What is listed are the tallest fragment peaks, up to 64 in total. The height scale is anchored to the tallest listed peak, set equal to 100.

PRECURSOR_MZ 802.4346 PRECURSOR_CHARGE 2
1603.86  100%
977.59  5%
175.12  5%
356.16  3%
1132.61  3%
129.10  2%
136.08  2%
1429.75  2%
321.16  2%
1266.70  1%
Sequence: C[Pyro-carbamidomethyl]IVVGDRVVTAIYR, probability 40%
Neutral mass: 1602.855 Da
Assigned peaks: {"136.08": "imm. Y", "175.12": "y1", "321.16": "y2-NH3", "356.16": "b3", "977.59": "y8", "1132.61": "y10-NH3", "1429.75": "b13", "1603.86": "prec"}

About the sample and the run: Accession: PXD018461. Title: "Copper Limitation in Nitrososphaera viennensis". Species of origin: Nitrososphaera viennensis EN76. Recorded for this sample: strain: EN76; material: cells; treatment: copper limitation (TETA chelator); time: 13 days; extract: TRIzol protein extract. Proteins were subjected to digestion with trypsin. Instrument | Q Exactive Plus. Fragment m/z values are singly charged equivalents where a charge could be assigned, and as recorded otherwise.